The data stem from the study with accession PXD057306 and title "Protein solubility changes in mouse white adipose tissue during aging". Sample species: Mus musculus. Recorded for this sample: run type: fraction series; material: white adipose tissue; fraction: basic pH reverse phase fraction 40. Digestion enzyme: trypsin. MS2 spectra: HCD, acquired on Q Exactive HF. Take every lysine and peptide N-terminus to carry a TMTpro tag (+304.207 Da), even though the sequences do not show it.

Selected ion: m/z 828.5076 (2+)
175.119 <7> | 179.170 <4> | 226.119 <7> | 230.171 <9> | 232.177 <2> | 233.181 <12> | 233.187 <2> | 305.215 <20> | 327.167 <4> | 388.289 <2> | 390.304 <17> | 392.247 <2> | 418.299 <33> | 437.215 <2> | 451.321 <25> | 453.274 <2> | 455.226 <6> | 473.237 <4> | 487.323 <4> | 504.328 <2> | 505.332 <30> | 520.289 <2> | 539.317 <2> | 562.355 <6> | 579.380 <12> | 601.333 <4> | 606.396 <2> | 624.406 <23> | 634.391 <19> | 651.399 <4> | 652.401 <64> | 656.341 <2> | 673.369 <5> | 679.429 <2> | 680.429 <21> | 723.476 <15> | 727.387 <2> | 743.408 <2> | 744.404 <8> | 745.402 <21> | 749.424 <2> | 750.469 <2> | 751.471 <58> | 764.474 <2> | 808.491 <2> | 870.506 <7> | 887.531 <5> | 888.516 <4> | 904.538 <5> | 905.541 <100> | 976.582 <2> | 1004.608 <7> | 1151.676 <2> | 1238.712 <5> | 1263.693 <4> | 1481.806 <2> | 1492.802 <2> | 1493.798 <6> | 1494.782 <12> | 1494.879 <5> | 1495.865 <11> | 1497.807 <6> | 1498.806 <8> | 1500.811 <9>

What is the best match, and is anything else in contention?
LSFVPQTQK [near certain]

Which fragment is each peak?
{"226.119": "internal PQ", "305.215": "whole tag", "327.167": "internal PQT", "390.304": "a1", "418.299": "b1", "451.321": "y1", "453.274": "y5^2+", "455.226": "internal PQTQ", "487.323": "b2-18", "505.332": "b2", "562.355": "y2-17", "579.380": "y2", "624.406": "a3", "634.391": "b3-18", "652.401": "b3", "680.429": "y3", "723.476": "a4", "751.471": "b4", "808.491": "y4", "887.531": "y5-18", "888.516": "y5-17", "905.541": "y5", "976.582": "b6", "1004.608": "y6", "1151.676": "y7", "1238.712": "y8"}

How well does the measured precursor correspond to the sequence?
The calculated m/z equals 828.5024; accordingly, the error equals +6.2 ppm.

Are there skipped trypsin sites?
No.

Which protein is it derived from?
Synaptopodin-2 (Synpo2, E9Q1U2), residues 1174 to 1182.